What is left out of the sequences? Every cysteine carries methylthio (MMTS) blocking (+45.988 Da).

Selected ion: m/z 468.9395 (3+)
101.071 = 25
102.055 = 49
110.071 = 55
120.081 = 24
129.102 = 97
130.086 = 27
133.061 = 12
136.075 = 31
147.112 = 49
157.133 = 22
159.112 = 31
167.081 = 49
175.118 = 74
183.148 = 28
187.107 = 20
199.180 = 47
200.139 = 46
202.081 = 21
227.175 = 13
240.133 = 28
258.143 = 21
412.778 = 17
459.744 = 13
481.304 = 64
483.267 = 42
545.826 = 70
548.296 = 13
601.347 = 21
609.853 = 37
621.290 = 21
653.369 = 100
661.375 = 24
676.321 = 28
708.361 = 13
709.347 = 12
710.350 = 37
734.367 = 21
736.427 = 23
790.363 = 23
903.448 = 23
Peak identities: {"101.071": "imm Q", "102.055": "imm E", "110.071": "imm H", "159.112": "a2", "175.118": "y1", "187.107": "b2", "412.778": "y7²⁺", "481.304": "y8²⁺", "545.826": "y9²⁺", "601.347": "y10-NH3²⁺", "609.853": "y10²⁺", "653.369": "y11²⁺"}
Match: VSQEHGILRPIR (confidence 0.99)
PTMs: none
Formula: C61H105N21O17
Calculated monoisotopic mass: 1403.7997 Da
Matched intensity: 41%
Protein: D-serine dehydratase (DSD1, P53095)
Protein's organism: Saccharomyces cerevisiae

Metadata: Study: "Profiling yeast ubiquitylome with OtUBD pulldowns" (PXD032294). Source species: Saccharomyces cerevisiae. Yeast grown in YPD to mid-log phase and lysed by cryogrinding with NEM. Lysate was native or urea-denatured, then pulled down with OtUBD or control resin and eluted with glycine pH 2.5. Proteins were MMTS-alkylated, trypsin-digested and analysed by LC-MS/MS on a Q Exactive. Recorded for this sample: material: whole cell lysate, affinity pulldown eluate; medium: YPD; time: mid-exponential phase. For digestion, trypsin was used. The mass spectrometer used for acquisition was Q Exactive.